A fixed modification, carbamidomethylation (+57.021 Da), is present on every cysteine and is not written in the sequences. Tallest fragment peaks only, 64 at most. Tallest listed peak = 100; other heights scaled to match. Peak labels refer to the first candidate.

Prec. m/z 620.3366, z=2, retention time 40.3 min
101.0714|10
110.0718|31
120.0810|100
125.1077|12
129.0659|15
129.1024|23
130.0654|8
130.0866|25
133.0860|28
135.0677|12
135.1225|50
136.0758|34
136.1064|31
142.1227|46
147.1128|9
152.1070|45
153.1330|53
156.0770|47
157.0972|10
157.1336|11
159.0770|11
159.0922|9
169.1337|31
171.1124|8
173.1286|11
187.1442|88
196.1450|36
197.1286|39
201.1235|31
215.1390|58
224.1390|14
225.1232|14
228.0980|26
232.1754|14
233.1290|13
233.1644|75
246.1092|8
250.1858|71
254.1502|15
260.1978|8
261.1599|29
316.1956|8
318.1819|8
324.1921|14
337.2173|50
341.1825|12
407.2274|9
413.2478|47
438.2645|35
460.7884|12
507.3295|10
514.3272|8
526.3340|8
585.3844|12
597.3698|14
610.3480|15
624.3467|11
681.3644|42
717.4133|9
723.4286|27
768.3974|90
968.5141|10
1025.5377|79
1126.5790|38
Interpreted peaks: 153.1330: y1, 250.1858: y2, 337.2173: y3, 438.2645: y4, 624.3467: y5, 681.3644: y6, 341.1825: y6++, 768.3974: y7, 968.5141: y9, 1025.5377: y10, 1126.5790: y11, 215.1390: b2, 135.1225: y1-H2O, 136.1064: y1-NH3, 232.1754: y2-H2O, 197.1286: b2-H2O, 254.1502: b3-H2O, 187.1442: a2, 159.0770: TG internal, 173.1286: SL-CO internal, 201.1235: SL internal, 228.0980: TGS-H2O internal, 246.1092: TGS internal, 159.0922: imm. W
Leading candidate: LTGSLSGWTSPK(+6)
Probability: 0.99
Elemental formula: C49[13C]6H88N14O18
Monoisotopic mass: 1238.6602 Da
Matched intensity: 50%
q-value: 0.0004
Source protein: Aconitate hydratase, mitochondrial (Aco2, Q99KI0)
Location: 234-245
Organism: Mus musculus

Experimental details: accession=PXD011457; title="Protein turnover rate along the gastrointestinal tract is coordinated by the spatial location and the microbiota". The material is from Mus musculus. The sample: treatment: germ-free. Peptides were generated by digestion with trypsin. Peptide fragmentation: HCD.